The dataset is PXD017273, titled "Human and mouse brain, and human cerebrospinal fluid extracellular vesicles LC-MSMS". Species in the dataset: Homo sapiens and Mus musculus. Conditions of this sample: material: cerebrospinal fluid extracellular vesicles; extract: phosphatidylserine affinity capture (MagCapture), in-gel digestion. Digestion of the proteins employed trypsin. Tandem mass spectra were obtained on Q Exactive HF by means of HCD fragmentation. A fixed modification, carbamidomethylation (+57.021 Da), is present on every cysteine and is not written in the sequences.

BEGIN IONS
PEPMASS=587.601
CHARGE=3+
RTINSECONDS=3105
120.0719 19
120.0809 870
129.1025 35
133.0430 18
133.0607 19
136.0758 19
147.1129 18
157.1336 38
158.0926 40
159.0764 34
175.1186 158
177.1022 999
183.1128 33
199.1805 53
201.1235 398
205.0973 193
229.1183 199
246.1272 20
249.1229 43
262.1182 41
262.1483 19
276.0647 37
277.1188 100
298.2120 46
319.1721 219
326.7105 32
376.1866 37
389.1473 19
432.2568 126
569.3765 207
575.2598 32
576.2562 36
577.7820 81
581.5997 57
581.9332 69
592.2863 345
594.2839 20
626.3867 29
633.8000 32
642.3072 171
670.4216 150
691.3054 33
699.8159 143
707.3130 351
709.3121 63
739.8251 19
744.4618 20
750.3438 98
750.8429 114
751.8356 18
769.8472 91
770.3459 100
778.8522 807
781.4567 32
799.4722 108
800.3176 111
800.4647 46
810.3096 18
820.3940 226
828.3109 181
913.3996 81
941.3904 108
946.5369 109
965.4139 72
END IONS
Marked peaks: 175.1186: y1, 262.1483: y2, 319.1721: y3, 432.2568: y4, 592.2863: y5, 707.3130: y6, 820.3940: y7, 642.3072: y11^2+, 699.8159: y12^2+, 750.3438: y13^2+, 778.8522: y14^2+, 205.0973: b2, 262.1182: b3, 828.3109: b8, 941.3904: b9, 158.0926: y1-NH3, 575.2598: y5-NH3, 691.3054: y12-NH3^2+, 769.8472: y14-H2O^2+, 770.3459: y14-NH3^2+, 810.3096: b8-H2O, 177.1022: a2, 800.3176: a8, 913.3996: a9, 581.5997: precursor-H2O^3+, 159.0764: int GT, 201.1235: int ID-CO, 229.1183: int ID, 276.0647: int DC, 298.2120: int AII, 389.1473: int IDC, 120.0809: immonium F, 133.0430: immonium C(cam), 581.9332: precursor-H2O^3+ isotope, 750.8429: y13^2+ isotope
Top candidate: GFGTDEQAIIDCLGSR with a sodium ion in place of a proton (+21.982 Da) (unlocalised) (fairly high)
Neutral mass: 1759.781 Da